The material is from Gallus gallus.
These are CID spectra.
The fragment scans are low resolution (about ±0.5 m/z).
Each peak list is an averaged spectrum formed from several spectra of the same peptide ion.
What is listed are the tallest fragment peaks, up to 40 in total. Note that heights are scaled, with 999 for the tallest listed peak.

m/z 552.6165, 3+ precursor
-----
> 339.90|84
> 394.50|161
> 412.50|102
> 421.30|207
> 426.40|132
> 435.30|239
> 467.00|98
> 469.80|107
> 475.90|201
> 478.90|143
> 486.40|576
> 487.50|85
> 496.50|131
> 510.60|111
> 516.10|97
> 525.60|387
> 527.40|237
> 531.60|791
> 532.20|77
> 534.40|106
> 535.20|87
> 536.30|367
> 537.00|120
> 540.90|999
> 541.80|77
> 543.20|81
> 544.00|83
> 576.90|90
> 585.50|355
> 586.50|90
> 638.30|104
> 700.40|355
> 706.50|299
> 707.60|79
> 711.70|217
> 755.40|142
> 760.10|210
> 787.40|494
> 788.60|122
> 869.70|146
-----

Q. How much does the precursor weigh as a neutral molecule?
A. Using (m/z − 1.00728) × 3, the mass is 1654.828 Da.

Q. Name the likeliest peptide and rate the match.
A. M(ox)SFKPVYSDVPIEK - firm

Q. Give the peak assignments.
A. y7++ = 394.50; b7++ = 435.30; y8++ = 475.90; b8++ = 478.90; y4+ = 486.40; y4+ M+1 = 487.50; y9++ = 525.60; b9-H2O++ = 527.40; b9++ = 536.30; b10-H2O++ = 576.90; y5+ = 585.50; y5+ M+1 = 586.50; y11++ = 638.30; y6+ = 700.40; b6+ = 706.50; b6+ M+1 = 707.60; y12++ = 711.70; b13++ or y13++ = 755.40; y7+ = 787.40; y7+ M+1 = 788.60; b7+ = 869.70

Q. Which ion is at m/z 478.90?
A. What appears at m/z 478.90 is b8++, namely the first 8 residues (MSFKPVYS), charge 2+.

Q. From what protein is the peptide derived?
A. Vitellogenin-1 (VTG1, P87498), residues 1027 to 1040.